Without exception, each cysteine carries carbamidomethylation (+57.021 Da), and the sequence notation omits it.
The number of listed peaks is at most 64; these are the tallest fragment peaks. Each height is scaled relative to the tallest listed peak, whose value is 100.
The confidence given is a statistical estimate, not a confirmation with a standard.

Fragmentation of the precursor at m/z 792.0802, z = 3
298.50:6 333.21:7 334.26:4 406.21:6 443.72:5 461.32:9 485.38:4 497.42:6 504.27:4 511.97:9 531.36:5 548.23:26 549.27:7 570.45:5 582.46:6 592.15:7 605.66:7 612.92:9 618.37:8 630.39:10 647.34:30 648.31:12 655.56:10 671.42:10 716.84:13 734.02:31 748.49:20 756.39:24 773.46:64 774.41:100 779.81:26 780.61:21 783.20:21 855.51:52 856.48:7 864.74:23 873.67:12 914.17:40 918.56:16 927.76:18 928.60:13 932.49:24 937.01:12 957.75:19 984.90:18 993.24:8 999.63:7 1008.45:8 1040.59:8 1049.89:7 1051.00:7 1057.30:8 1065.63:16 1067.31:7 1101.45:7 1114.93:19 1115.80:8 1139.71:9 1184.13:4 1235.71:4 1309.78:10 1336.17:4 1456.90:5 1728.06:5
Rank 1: GVSDSGPAQQLVGLFGTLVSQGEK
Match confidence: 99%
Precursor mass error: +0.5 ppm | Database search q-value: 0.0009 | Precursor neutral mass: 2373.219 Da | Order taken from the database: G1-D4, S5-G6, P7-A8, Q9-L11, G13-L14, G16-L18, G22-E23
Marked peaks:
298.50 6 none
333.21 7 y3
334.26 4 none
406.21 6 none
443.72 5 none
461.32 9 y4
485.38 4 b6-H2O
497.42 6 none
504.27 4 none
511.97 9 none
531.36 5 y5-NH3
548.23 26 y5
549.27 7 y5 M+1
570.45 5 b12++
582.46 6 b7-H2O
592.15 7 none
605.66 7 none
612.92 9 none
618.37 8 y12++
630.39 10 y6-NH3
647.34 30 y6
648.31 12 y6 M+1
655.56 10 b14++
671.42 10 b8
716.84 13 none
734.02 31 none
748.49 20 b16-H2O++
756.39 24 none
773.46 64 none
774.41 100 none
779.81 26 y15-H2O++ or y15-NH3++
780.61 21 none
783.20 21 none
855.51 52 b18-H2O++
856.48 7 none
864.74 23 b18++
873.67 12 none
914.17 40 b19++
918.56 16 y9
927.76 18 y18-H2O++ or b10
928.60 13 none
932.49 24 none
937.01 12 y18++
957.75 19 b20++
984.90 18 none
993.24 8 none
999.63 7 y20-H2O++
1008.45 8 y20++
1040.59 8 b11
1049.89 7 none
1051.00 7 none
1057.30 8 y21-H2O++
1065.63 16 y10
1067.31 7 none
1101.45 7 none
1114.93 19 b23++
1115.80 8 none
1139.71 9 b12
1184.13 4 none
1235.71 4 y12
1309.78 10 b14
1336.17 4 none
1456.90 5 b15
1728.06 5 b18

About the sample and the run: Sampled organism(s): Arabidopsis thaliana. Protein cleavage by trypsin. The instrument used was LTQ Orbitrap Velos. Fragment m/z values are accurate only to about 0.5.